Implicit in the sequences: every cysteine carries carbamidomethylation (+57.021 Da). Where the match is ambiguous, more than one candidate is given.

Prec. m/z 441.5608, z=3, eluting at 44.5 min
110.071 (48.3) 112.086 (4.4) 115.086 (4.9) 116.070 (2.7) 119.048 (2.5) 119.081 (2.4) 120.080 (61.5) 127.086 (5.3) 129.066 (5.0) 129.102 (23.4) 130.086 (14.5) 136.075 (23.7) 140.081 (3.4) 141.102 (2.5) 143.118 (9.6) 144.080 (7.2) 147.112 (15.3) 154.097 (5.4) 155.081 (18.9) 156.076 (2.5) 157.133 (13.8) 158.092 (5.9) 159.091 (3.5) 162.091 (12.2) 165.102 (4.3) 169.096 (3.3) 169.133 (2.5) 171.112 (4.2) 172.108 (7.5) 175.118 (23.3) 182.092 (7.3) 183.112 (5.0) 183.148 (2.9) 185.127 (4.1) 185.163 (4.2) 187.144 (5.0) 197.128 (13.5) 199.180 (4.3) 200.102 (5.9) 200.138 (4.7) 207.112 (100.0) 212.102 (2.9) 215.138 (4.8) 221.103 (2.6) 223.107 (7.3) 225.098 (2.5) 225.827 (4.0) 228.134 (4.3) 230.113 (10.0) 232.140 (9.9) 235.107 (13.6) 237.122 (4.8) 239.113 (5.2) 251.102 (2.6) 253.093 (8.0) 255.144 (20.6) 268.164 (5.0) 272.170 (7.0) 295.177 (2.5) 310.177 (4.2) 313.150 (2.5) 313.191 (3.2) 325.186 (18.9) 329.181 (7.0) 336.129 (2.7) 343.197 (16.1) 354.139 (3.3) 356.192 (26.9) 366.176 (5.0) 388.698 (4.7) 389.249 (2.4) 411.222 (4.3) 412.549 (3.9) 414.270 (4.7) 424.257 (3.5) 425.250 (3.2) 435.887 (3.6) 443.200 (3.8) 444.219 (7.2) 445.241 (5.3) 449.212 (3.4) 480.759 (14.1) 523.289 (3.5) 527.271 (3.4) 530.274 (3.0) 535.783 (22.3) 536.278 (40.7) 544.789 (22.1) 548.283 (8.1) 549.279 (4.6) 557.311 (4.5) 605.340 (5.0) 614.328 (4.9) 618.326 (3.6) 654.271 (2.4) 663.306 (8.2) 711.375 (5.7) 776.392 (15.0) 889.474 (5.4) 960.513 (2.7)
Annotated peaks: y1 +K (147.112); y2 +Y (310.177); y3 +T (411.222); y4 +H (548.283); y5 +D (663.306); y6 +L (776.392); y6 2+ (388.698); y7 +I (889.474); y7 2+ (445.241); y8 +A (960.513); y8 2+ (480.759); y9 2+ +Q (544.789); y10 2+ +F (618.326); y10 3+ (412.549); b2 +SF (235.107); y1-H2O (129.102); y1-NH3 (130.086); y4-H2O (530.274); y9-H2O 2+ (535.783); y9-NH3 2+ (536.278); a2 (207.112); precursor-NH3 3+ (435.887); internal AI-CO (157.133); internal QA-CO (172.108); internal AI (185.127); internal QA (200.102); internal HT-H2O (221.103); internal DH-CO (225.098); internal HT (239.113); internal DH (253.093); internal DHT-H2O (336.129); internal DHT (354.139); internal LDH (366.176); immonium H (110.071); immonium F (120.080); immonium Y (136.075)
Top candidate: SFQAILDHTYK
Assignment confidence: high
Mods: none | Chemical formula: C61H91N15O18 | Monoisotopic mass: 1321.6667 Da | Explained intensity: 57% | Protein: Actin-like protein 6A (ACTL6A, O96019) | Protein's organism: Homo sapiens

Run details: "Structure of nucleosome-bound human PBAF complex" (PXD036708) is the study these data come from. Sample: Homo sapiens. The sample: strain: Expi293F; material: purified recombinant PBAF complex bound to acetylated nucleosome; treatment: DSS cross-linking with ADP-BeF3. Protease for the digest: trypsin. For these measurements the instrument was Q Exactive and fragmentation was done by HCD.